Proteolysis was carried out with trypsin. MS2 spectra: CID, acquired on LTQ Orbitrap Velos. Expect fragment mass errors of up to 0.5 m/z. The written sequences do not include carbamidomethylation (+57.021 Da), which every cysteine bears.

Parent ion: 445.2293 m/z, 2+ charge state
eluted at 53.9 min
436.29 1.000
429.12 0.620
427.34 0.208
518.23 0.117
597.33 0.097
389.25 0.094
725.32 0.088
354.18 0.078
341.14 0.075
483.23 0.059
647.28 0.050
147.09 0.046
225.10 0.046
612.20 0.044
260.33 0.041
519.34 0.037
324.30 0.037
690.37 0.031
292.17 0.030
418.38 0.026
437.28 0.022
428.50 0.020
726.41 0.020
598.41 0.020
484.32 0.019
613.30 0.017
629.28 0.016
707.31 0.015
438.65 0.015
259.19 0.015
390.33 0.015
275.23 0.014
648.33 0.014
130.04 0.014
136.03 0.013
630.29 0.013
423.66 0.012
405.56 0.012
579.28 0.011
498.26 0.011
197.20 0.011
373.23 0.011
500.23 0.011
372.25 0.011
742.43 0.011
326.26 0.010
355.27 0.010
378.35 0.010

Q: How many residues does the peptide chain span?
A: 7 residues in total.

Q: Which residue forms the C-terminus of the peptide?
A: Lysine (K)

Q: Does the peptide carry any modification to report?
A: No.

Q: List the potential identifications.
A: ELEEELK
Confidence: high

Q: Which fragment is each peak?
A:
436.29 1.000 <precursor-H2O^2+>
429.12 0.620 <none>
427.34 0.208 <none>
518.23 0.117 <y4>
597.33 0.097 <none>
389.25 0.094 <y3>
725.32 0.088 <b6-H2O>
354.18 0.078 <b3-H2O>
341.14 0.075 <none>
483.23 0.059 <b4-H2O>
647.28 0.050 <y5>
147.09 0.046 <y1>
225.10 0.046 <b2-H2O>
612.20 0.044 <b5-H2O>
260.33 0.041 <y2>
519.34 0.037 <y4 isotope>
324.30 0.037 <y5^2+>
690.37 0.031 <none>
292.17 0.030 <none>
418.38 0.026 <none>
437.28 0.022 <none>
428.50 0.020 <none>
726.41 0.020 <b6-H2O isotope>
598.41 0.020 <none>
484.32 0.019 <b4-H2O isotope>
613.30 0.017 <b5-H2O isotope>
629.28 0.016 <none>
707.31 0.015 <none>
438.65 0.015 <none>
259.19 0.015 <none>
390.33 0.015 <y3 isotope>
275.23 0.014 <none>
648.33 0.014 <y5 isotope>
130.04 0.014 <none>
136.03 0.013 <none>
630.29 0.013 <none>
423.66 0.012 <none>
405.56 0.012 <none>
579.28 0.011 <none>
498.26 0.011 <none>
197.20 0.011 <none>
373.23 0.011 <none>
500.23 0.011 <none>
372.25 0.011 <none>
742.43 0.011 <none>
326.26 0.010 <none>
355.27 0.010 <b3-H2O isotope>
378.35 0.010 <none>